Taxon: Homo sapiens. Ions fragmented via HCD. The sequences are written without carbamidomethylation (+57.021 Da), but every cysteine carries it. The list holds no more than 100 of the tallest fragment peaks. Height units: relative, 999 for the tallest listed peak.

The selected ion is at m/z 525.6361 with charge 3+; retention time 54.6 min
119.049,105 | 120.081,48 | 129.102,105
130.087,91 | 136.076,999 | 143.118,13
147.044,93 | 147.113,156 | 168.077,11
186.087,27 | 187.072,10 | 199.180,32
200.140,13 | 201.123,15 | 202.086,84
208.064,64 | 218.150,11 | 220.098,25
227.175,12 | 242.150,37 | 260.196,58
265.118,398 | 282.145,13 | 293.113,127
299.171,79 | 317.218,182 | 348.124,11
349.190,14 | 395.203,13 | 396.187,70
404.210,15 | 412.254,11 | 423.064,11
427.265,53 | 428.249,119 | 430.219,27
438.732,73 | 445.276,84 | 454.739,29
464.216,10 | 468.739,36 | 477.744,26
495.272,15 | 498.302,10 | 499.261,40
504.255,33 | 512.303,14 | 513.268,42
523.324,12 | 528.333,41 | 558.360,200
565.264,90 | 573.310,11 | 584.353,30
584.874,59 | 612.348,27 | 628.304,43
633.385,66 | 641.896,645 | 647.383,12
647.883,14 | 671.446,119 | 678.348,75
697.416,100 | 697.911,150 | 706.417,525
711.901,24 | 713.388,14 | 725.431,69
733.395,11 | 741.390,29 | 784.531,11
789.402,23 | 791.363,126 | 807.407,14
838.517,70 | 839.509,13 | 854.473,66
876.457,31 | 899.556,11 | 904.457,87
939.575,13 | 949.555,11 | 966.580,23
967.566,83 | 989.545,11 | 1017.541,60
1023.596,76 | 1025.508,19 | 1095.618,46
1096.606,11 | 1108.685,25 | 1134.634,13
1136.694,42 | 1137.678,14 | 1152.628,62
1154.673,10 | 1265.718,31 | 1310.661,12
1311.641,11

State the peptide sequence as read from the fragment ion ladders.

Precursor at m/z 525.6361 and 3+, hence neutral mass 1573.886 Da.

The y ladder begins at 19.018 (water plus a proton) and is read from the C-terminus:
y1 147.113: +128.095 = K
y2 260.196: +113.083 = L/I
y3 317.218: +57.022 = G
y4 445.276: +128.058 = Q
y5 558.360: +113.084 = L/I
y6 671.446: +113.086 = L/I
y7 784.531: +113.085 = L/I
y8 899.556: +115.025 = D
Between the last y ion and the whole peptide (MH+): 675.34 = a gap that this step does not resolve

b series from the N-terminal end, starting value H+ (1.007):
b2 293.113: +292.106 = a gap (could be E + Y, in either order)
b? 791.363: +498.250 = a gap that this step does not resolve
b? 904.457: +113.094 = L/I
b? 1017.541: +113.084 = L/I

Across the two ladders, b 293.113 to the complement of y 899.556: 383.23 = a gap that this step does not resolve

That gives [292.106][383.23]DLLLQGLK; these steps do not settle the rest. Mass does not tell L from I, so L stands for either.

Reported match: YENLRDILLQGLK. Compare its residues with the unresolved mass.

YE weighs 292.106, for the gap of 292.106.
NLR weighs 383.228, for the gap of 383.23.
The whole peptide comes to 1573.883 Da, against 1573.886 measured.

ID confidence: 99%
Fragment matches: 136.076 [imm(Y)], 641.896 [y11^2+], 706.417 [y12^2+], 265.118 [a2], 558.360 [y5], 317.218 [y3], 147.113 [y1], 697.911 [y12-NH3^2+], 293.113 [b2], 791.363 [b6], 428.249 [y4-NH3], 671.446 [y6], 129.102 [y1-H2O], 697.416 [y12-H2O^2+], 130.087 [y1-NH3], 904.457 [b7], 445.276 [y4], 299.171 [internal-LQG], 396.187 [b6^2+], 633.385 [y11-NH3^2+], 1017.541 [b8], 584.874 [y10^2+], 260.196 [y2], 427.265 [y4-H2O], 528.333 [y9^2+], 499.261 [internal-NLRD], 242.150 [internal-LQ], 199.180 [internal-IL-CO], 876.457 [a7], 186.087 [internal-QG], 227.175 [internal-IL], 899.556 [y8], 784.531 [y7], 412.254 [internal-LLQG], 989.545 [a8], 498.302 [internal-LRDI]